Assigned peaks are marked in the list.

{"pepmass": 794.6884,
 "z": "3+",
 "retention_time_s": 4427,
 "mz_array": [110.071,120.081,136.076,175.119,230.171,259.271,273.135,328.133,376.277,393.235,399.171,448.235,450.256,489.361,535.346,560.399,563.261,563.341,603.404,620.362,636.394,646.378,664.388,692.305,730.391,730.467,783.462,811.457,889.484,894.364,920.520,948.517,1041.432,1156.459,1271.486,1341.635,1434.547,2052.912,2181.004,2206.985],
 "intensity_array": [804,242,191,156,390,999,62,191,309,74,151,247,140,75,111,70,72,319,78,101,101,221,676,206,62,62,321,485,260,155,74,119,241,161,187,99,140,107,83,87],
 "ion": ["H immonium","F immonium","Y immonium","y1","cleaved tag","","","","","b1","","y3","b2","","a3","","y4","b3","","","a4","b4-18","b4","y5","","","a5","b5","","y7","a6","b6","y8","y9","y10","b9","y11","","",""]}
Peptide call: [TMT6plex]-YGLTFHYDDFSDEDC[Carbamidomethyl]LR
Reliability: 99%
Molecular formula: C103[13C]4H149N24[15N]O35S
Precursor mass error: -1.7 ppm
Explained intensity: 69%
Cleavages seen: 14 of 16
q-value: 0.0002
Neutral mass: 2381.043 Da

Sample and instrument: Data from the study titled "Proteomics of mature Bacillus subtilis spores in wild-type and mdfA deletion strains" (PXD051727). The origin of the sample is Bacillus subtilis PY79. Conditions of this sample: strain: PY79; material: mature spores; extract: high pH reversed-phase peptide fraction; fraction: 2. The digestion used trypsin. Spectrometer: Orbitrap Fusion.